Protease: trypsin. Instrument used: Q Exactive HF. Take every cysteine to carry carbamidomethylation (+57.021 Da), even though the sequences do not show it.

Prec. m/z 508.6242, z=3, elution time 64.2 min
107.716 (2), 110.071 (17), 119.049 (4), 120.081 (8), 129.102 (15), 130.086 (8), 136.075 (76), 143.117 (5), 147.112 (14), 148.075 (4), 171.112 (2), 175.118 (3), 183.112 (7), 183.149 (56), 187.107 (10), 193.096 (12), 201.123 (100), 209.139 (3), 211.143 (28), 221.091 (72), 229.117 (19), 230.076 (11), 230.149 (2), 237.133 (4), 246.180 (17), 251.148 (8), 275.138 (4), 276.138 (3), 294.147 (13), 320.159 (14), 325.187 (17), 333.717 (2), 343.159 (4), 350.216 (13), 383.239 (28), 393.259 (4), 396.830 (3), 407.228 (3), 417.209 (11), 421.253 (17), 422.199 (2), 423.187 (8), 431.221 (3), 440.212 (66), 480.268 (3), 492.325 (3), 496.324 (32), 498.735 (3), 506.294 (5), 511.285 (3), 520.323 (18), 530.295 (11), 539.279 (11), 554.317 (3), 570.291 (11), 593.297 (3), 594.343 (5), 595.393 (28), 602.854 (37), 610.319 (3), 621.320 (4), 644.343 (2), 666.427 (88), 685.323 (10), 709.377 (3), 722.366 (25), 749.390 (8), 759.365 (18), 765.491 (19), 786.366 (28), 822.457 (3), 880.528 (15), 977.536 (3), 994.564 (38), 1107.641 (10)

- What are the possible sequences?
  YGVPLNDVAVLHVK
Estimated probability: 0.99

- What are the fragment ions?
  110.071 imm H, 129.102 y1-H2O, 130.086 y1-NH3, 136.075 imm Y, 143.117 int VA-CO, 147.112 y1, 171.112 int VA, 183.149 int PL-CO, 193.096 a2, 209.139 int HV-CO, 211.143 int PL, 221.091 b2, 230.076 int ND, 237.133 int HV, 246.180 y2, 251.148 int LH, 320.159 b3, 325.187 int PLN, 333.717 y6++, 343.159 int LND, 350.216 int VLH, 383.239 y3, 417.209 b4, 421.253 int AVLH, 440.212 int PLND, 496.324 y4, 530.295 b5, 539.279 int PLNDV, 594.343 y11-NH3++, 595.393 y5, 602.854 y11++, 610.319 int PLNDVA, 644.343 b6, 666.427 y6, 759.365 b7, 765.491 y7, 880.528 y8, 977.536 y9-NH3, 994.564 y9, 1107.641 y10

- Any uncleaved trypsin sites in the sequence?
  Count: 0.